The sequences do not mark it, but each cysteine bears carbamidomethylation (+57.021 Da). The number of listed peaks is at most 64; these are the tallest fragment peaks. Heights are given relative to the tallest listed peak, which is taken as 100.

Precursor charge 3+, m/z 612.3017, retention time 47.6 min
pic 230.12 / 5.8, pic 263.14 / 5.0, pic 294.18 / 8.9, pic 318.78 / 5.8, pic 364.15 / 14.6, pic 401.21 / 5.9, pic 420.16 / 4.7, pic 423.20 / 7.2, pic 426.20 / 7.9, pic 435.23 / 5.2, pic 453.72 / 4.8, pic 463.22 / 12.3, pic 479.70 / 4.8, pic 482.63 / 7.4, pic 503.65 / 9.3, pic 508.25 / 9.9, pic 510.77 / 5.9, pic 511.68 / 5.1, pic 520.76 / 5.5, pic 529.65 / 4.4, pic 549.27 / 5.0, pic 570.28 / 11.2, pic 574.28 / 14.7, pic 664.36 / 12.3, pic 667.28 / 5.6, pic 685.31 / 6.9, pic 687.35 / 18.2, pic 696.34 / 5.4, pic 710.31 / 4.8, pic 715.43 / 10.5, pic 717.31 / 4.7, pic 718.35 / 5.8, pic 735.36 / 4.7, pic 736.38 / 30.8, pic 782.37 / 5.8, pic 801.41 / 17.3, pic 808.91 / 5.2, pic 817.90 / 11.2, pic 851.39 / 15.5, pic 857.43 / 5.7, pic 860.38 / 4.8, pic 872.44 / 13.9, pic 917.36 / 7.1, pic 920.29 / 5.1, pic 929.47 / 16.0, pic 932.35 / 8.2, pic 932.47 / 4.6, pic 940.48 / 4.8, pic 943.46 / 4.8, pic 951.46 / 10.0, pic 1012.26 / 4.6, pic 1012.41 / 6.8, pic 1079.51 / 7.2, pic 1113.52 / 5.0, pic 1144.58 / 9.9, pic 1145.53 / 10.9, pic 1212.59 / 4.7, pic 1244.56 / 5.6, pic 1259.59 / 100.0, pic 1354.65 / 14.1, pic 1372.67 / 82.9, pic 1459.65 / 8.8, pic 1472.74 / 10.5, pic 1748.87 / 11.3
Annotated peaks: y2 +FK 294.18 | y6 664.36 | y7 +H 801.41 | y7++ 401.21 | y8 +A 872.44 | y9 +G 929.47 | y11 +SQ 1144.58 | y12 +D 1259.59 | y13 +I 1372.67 | y14++ +V 736.38 | y15++ +Y 817.90 | b3 +AEY 364.15 | b4 +V 463.22 | y10-NH3++ 520.76 | y13-H2O 1354.65 | y15-H2O++ 808.91
Likeliest peptide: AEYVIDSQGAHAAVEFK (prob. 99%)
Elemental formula: C82H123N21O27; Mass error: -3.5 ppm; Share of listed intensity explained: 51%; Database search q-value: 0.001; Measured neutral mass: 1833.883 Da; Specificity: one end was not made by the enzyme; Residues the ladder does not order: A1-E2, S7-Q8, A12-E15, F16-K17

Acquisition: Digested with trypsin. The peptides were measured on timsTOF Pro.